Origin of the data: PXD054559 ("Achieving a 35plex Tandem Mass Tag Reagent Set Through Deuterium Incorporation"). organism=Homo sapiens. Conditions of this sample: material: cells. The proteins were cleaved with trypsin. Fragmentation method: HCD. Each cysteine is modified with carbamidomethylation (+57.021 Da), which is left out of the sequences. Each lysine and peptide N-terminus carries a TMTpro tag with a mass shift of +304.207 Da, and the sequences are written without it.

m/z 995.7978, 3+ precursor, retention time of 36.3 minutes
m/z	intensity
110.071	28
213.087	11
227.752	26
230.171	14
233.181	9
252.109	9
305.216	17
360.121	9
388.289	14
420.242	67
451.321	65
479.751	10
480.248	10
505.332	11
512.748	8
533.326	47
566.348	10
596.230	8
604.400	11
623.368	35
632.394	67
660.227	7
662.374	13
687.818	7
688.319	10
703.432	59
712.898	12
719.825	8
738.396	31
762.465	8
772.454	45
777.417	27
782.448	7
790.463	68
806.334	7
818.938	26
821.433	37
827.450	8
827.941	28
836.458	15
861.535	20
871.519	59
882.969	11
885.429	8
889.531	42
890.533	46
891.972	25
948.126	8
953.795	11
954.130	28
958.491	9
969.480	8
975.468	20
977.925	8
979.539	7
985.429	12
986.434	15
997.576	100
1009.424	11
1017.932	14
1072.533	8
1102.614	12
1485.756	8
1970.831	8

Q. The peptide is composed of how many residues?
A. Residue count: 22.

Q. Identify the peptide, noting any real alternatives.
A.
1. DLVASVPDM[+15.9949]QGDGEDNHM[+15.9949]DGDK | 99%

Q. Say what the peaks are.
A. 451.32 is y1 | 566.35 is y2 | 623.37 is y3 | 738.40 is y4 | 885.43 is y5 | 420.24 is b1 | 533.33 is b2 | 632.39 is b3 | 703.43 is b4 | 790.46 is b5 | 889.53 is b6 | 821.43 is y5-CH4SO | 958.49 is y6-CH4SO | 1072.53 is y7-CH4SO | 772.45 is b5-H2O | 871.52 is b6-H2O | 505.33 is a2 | 604.40 is a3 | 762.47 is a5 | 861.54 is a6 | 213.09 is int PD | 252.11 is int NH | 360.12 is int PDM[+15.9949] | 660.23 is int PDM[+15.9949]QGD | 110.07 is H immonium | 305.22 is intact tag | 890.53 is b6 M+1

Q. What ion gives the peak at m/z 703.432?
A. mz=703.432; ion=b4; description=the first 4 residues (DLVA), charge 1+

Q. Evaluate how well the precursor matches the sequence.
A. Calculation gives m/z 995.7948, hence an error of +3.0 ppm.